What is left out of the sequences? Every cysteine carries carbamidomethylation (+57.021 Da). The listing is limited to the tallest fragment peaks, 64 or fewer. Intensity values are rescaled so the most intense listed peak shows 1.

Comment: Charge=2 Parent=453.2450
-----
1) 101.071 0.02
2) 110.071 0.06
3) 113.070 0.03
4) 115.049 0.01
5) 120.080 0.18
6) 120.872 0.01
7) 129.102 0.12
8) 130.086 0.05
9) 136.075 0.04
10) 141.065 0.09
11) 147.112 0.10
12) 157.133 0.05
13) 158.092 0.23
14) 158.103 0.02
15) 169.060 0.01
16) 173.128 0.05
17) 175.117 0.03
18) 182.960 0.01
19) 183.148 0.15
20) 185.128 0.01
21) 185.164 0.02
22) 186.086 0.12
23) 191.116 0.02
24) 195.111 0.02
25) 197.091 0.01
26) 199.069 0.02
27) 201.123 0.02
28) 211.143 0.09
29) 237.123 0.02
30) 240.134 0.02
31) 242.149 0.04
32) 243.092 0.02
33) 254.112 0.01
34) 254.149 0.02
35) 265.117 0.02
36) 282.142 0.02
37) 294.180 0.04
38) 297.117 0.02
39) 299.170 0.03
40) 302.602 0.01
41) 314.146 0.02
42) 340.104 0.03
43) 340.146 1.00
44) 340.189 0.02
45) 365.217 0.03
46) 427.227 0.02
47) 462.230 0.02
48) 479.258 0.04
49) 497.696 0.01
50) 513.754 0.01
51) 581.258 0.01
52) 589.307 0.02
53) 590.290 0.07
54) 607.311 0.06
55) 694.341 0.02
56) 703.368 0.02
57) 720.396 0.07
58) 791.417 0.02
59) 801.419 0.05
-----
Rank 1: NAIQNAFK (almost certain, 99%)
Modified residues: none; Elemental formula: C40H64N12O12; Precursor mass error: -1.3 ppm; Intensity explained: 37%; Cleavages seen: 6 of 7; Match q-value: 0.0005; Neutral mass: 904.475 Da; Residues whose order the peaks leave open: N1-A2
Annotated peaks:
| m/z | ion |
|---|---|
| 147.11 | y1+ |
| 294.18 | y2+ |
| 365.22 | y3+ |
| 479.26 | y4+ |
| 240.13 | y4++ |
| 607.31 | y5+ |
| 720.40 | y6+ |
| 186.09 | b2+ |
| 299.17 | b3+ |
| 427.23 | b4+ |
| 129.10 | y1-H2O+ |
| 130.09 | y1-NH3+ |
| 462.23 | y4-NH3+ |
| 590.29 | y5-NH3+ |
| 703.37 | y6-NH3+ |
| 169.06 | b2-NH3+ |
| 282.14 | b3-NH3+ |
| 158.09 | a2+ |
| 314.15 | internal-QNA |
| 101.07 | immonium Q |
| 120.08 | immonium F |

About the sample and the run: Proteins were subjected to digestion with trypsin. The instrument in this experiment was Q Exactive; ions were fragmented by HCD.